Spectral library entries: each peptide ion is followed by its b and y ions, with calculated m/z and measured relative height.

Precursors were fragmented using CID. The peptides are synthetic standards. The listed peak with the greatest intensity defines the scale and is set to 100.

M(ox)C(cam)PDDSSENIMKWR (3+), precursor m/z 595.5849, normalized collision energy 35
1) m=175.119 h=1 [y1]
2) m=181.103 h=1 [y2²⁺]
3) m=245.150 h=1 [y3²⁺]
4) m=308.073 h=9 [b2]
5) m=361.198 h=4 [y2]
6) m=367.213 h=1 [y5²⁺]
7) m=405.126 h=1 [b3]
8) m=424.234 h=2 [y6²⁺]
9) m=489.293 h=2 [y3]
10) m=520.153 h=1 [b4]
11) m=532.271 h=2 [y8²⁺]
12) m=575.787 h=6 [y9²⁺]
13) m=620.334 h=3 [y4]
14) m=633.301 h=3 [y10²⁺]
15) m=635.180 h=2 [b5]
16) m=690.814 h=4 [y11²⁺]
17) m=712.778 h=1 [b12²⁺]
18) m=733.418 h=1 [y5]
19) m=739.341 h=100 [y12²⁺]
20) m=805.818 h=1 [b13²⁺]
21) m=809.244 h=1 [b7]
22) m=819.356 h=5 [y13²⁺]
23) m=847.461 h=1 [y6]
24) m=938.287 h=1 [b8]
25) m=976.503 h=1 [y7]
26) m=1052.330 h=1 [b9]
27) m=1063.535 h=1 [y8]
28) m=1150.567 h=1 [y9]
29) m=1265.594 h=1 [y10]
30) m=1296.454 h=1 [b11]
31) m=1380.621 h=1 [y11]
32) m=1424.549 h=1 [b12]

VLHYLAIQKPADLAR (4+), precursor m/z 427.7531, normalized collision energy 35
1) m=175.119 h=2 [y1]
2) m=180.124 h=2 [y3²⁺]
3) m=213.160 h=2 [b2]
4) m=237.637 h=1 [y4²⁺]
5) m=246.156 h=20 [y2]
6) m=257.145 h=1 [b4²⁺]
7) m=257.489 h=1 [y7³⁺]
8) m=273.156 h=1 [y5²⁺]
9) m=300.175 h=36 [y8³⁺]
10) m=313.687 h=14 [b5²⁺]
11) m=321.682 h=6 [y6²⁺]
12) m=349.205 h=25 [b6²⁺]
13) m=350.219 h=7 [b3]
14) m=356.218 h=3 [b9³⁺]
15) m=359.240 h=15 [y3]
16) m=361.549 h=15 [y10³⁺]
17) m=385.730 h=22 [y7²⁺]
18) m=388.569 h=1 [b10³⁺]
19) m=399.243 h=3 [y11³⁺]
20) m=405.747 h=25 [b7²⁺]
21) m=412.248 h=4 [b11³⁺]
22) m=449.759 h=100 [y8²⁺]
23) m=469.777 h=2 [b8²⁺]
24) m=474.267 h=5 [y4]
25) m=499.284 h=16 [y13³⁺]
26) m=506.301 h=94 [y9²⁺]
27) m=513.282 h=4 [b4]
28) m=536.979 h=67 [y14³⁺]
29) m=541.819 h=74 [y10²⁺]
30) m=545.304 h=1 [y5]
31) m=582.350 h=1 [b10²⁺]
32) m=598.362 h=22 [y11²⁺]
33) m=617.869 h=4 [b11²⁺]
34) m=626.366 h=14 [b5]
35) m=642.357 h=26 [y6]
36) m=675.382 h=32 [b12²⁺]
37) m=679.893 h=5 [y12²⁺]
38) m=697.403 h=65 [b6]
39) m=748.423 h=1 [y13²⁺]
40) m=770.452 h=3 [y7]
41) m=810.487 h=5 [b7]
42) m=898.510 h=1 [y8]
43) m=938.546 h=1 [b8]
44) m=1066.641 h=1 [b9]
45) m=1082.632 h=1 [y10]

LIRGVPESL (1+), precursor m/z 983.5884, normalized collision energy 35
1) m=348.177 h=1 [y3]
2) m=383.277 h=13 [b3]
3) m=440.298 h=5 [b4]
4) m=445.229 h=18 [y4]
5) m=539.366 h=12 [b5]
6) m=544.298 h=1 [y5]
7) m=601.319 h=1 [y6]
8) m=636.419 h=2 [b6]
9) m=757.420 h=6 [y7]
10) m=765.462 h=58 [b7]
11) m=852.494 h=11 [b8]
12) m=870.504 h=100 [y8]